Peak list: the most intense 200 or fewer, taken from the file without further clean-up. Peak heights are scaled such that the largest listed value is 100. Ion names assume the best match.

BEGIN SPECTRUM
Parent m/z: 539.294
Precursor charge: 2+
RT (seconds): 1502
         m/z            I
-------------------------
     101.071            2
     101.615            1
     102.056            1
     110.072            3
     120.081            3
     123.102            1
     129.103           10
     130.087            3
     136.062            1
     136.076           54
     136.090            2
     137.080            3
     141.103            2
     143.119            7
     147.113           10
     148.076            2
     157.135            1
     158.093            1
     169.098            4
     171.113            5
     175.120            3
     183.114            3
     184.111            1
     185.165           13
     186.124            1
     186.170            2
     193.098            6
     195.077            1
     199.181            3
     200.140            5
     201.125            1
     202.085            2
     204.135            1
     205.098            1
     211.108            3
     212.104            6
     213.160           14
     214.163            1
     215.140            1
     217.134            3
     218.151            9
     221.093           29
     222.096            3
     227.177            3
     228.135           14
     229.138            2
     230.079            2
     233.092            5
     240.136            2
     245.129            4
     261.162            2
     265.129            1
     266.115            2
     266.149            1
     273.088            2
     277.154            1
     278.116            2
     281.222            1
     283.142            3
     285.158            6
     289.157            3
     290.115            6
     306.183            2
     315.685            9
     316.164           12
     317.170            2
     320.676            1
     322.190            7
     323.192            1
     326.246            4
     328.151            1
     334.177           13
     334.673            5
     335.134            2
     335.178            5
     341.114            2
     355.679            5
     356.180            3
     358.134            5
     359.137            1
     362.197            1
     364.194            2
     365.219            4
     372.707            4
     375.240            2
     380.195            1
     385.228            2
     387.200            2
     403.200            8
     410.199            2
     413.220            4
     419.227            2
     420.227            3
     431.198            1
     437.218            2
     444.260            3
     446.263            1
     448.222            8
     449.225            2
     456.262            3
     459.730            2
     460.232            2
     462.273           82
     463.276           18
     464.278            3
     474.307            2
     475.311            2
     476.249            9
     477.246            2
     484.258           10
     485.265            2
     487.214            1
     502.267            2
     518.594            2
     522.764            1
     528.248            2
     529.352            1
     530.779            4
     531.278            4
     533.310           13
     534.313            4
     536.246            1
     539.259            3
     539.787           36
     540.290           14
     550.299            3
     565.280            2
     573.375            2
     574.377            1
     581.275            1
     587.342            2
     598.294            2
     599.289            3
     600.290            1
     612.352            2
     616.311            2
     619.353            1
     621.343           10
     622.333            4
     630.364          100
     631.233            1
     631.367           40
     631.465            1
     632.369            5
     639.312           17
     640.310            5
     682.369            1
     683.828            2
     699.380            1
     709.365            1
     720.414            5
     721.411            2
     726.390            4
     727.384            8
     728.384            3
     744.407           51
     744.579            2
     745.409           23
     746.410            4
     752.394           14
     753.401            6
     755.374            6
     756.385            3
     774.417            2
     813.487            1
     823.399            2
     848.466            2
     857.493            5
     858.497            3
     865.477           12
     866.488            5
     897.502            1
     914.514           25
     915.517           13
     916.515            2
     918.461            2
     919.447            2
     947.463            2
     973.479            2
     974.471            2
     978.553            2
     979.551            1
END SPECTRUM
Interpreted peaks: 147.113: y1; 218.151: y2; 365.219: y3; 462.273: y4; 533.310: y5; 630.364: y6; 315.685: y6 2+; 744.407: y7; 372.707: y7 2+; 857.493: y8; 914.514: y9; 221.093: b2; 334.177: b3; 448.222: b4; 616.311: b6; 129.103: y1-H2O; 130.087: y1-NH3; 200.140: y2-H2O; 201.125: y2-NH3; 444.260: y4-H2O; 727.384: y7-NH3; 364.194: y7-NH3 2+; 316.164: b3-H2O; 431.198: b4-NH3; 528.248: b5-NH3; 599.289: b6-NH3; 193.098: a2; 306.183: a3; 420.227: a4; 530.779: precursor-NH3 2+; 141.103: int PA-CO; 143.119: int GI-CO; 169.098: int PA; 171.113: int GI; 212.104: int NP; 217.134: int PF-CO; 228.135: int IN; 245.129: int PF; 266.149: int PAP; 283.142: int NPA; 285.158: int GIN; 380.195: int NPAP; 413.220: int PAPF; 484.258: int PAPFA; 120.081: Imm-F; 136.076: Imm-Y; 137.080: Imm-Y isotope; 222.096: b2 isotope; 229.138: int IN isotope; 317.170: b3-H2O isotope; 335.178: b3 isotope; 449.225: b4 isotope; 463.276: y4 isotope; 464.278: y4 2nd isotope; 485.265: int PAPFA isotope; 531.278: precursor-NH3 2+ isotope; 534.313: y5 isotope; 600.290: b6-NH3 isotope; 631.367: y6 isotope; 632.369: y6 2nd isotope; 728.384: y7-NH3 isotope; 745.409: y7 isotope; 746.410: y7 2nd isotope; 858.497: y8 isotope; 915.517: y9 isotope; 916.515: y9 2nd isotope
Best match: YGINPAPFAK (high, 99%)
PTMs: none; Elemental formula: C52H76N12O13; Share of listed intensity explained: 65%; Cleavages seen: 9 of 9; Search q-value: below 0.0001; Protein: Formate acetyltransferase, putative (DVU_2272, Q729S7); Residues: 160-169; Observed mass: 1076.573 Da; Order taken from the database: none
Probable second peptide in the scan: VLILYGGGSAK [z=2] - 213.160: b2; 326.246: b3; 419.227: y5; 476.249: y6; 639.312: y7; 752.394: y8; 865.477: y9

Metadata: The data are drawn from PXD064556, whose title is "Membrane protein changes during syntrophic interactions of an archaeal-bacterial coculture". Organisms in this study: Nitratidesulfovibrio vulgaris str. Hildenborough and Methanococcus maripaludis S2. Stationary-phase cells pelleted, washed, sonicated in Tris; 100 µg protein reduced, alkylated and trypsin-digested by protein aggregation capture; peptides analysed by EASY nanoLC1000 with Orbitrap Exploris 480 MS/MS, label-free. Conditions of this sample: material: whole cells; medium: CCMA medium, anaerobic, 37 °C; time: stationary phase. Proteolysis: trypsin. MS/MS on Orbitrap Exploris 480, fragmentation by HCD.